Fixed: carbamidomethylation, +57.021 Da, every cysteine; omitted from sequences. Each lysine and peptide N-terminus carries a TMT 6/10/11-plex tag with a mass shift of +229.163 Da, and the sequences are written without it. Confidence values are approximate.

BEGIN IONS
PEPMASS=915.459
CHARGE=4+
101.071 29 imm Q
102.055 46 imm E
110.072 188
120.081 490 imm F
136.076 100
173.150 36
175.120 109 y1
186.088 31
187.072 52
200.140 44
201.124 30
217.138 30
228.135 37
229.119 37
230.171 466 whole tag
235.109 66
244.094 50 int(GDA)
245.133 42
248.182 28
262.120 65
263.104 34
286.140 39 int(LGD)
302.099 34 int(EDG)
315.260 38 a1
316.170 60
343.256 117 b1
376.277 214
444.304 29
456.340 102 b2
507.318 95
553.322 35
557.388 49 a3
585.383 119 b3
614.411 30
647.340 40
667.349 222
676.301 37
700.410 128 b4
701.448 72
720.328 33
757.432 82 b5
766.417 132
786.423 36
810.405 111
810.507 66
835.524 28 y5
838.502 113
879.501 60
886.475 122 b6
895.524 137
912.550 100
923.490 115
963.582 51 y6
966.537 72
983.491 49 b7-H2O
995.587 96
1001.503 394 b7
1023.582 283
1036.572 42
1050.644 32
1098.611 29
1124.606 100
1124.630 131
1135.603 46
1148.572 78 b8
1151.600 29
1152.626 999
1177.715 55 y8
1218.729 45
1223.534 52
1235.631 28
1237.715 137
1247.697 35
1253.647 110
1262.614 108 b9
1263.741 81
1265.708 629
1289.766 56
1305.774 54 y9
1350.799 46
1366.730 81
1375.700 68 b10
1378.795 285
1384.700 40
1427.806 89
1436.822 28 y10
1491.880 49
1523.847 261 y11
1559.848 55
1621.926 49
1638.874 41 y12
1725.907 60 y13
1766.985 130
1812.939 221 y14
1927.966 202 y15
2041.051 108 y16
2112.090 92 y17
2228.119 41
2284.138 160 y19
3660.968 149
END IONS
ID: LLEDGEDFNLGDALDSSN(+0.98)SMQTIQKTTTR (confidence 99%)
Taxon: Homo sapiens
Precursor neutral mass: 3657.807 Da

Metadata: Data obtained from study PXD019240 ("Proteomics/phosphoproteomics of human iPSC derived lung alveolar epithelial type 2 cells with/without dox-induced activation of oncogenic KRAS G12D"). The analysed material came from Homo sapiens. Sample conditions: strain: iPSC line with NKX2-1 GFP and SFTPC tdTomato reporters; material: iPSC-derived alveolar epithelial type 2 cells; genotype: doxycycline-inducible KRAS G12D in AAVS1; extract: whole proteome; tmt mix: doxycycline vs vehicle. Peptides were generated by digestion with trypsin. Note that the instrument was Q Exactive HF-X. Fragment m/z values are singly charged equivalents where a charge could be assigned, and as recorded otherwise.